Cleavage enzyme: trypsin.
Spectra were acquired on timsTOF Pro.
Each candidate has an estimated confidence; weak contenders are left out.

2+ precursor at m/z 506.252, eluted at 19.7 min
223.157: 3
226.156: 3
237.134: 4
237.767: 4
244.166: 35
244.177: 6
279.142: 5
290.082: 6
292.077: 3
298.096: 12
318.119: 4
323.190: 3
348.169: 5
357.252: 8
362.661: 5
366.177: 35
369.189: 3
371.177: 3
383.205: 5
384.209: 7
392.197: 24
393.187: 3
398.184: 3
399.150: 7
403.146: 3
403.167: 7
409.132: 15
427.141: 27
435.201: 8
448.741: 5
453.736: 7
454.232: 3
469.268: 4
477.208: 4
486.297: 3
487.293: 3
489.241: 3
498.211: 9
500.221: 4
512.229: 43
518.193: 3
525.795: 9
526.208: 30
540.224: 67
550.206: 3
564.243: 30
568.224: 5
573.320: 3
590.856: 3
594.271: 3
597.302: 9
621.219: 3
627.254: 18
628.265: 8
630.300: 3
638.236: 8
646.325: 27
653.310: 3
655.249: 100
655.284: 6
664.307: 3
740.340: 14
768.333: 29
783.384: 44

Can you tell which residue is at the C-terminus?
Lysine, K.

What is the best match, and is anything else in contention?
DIHC(cam)ELPK
Match confidence: 99%

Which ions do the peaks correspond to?
244.17 = y2; 357.25 = y3; 486.30 = y4; 646.33 = y5; 783.38 = y6; 392.20 = y6++; 448.74 = y7++; 366.18 = b3; 526.21 = b4; 655.25 = b5; 768.33 = b6; 226.16 = y2-H2O; 469.27 = y4-NH3; 348.17 = b3-H2O; 498.21 = a4; 627.25 = a5; 740.34 = a6; 290.08 = internal C(cam)E; 298.10 = internal HC(cam); 403.17 = internal C(cam)EL; 409.13 = internal HC(cam)E-H2O; 427.14 = internal HC(cam)E; 500.22 = internal C(cam)ELP; 540.22 = internal IHC(cam)E

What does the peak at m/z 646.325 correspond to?
The identity of the m/z 646.325 peak is y5: the last 5 residues (CELPK), charge 1+.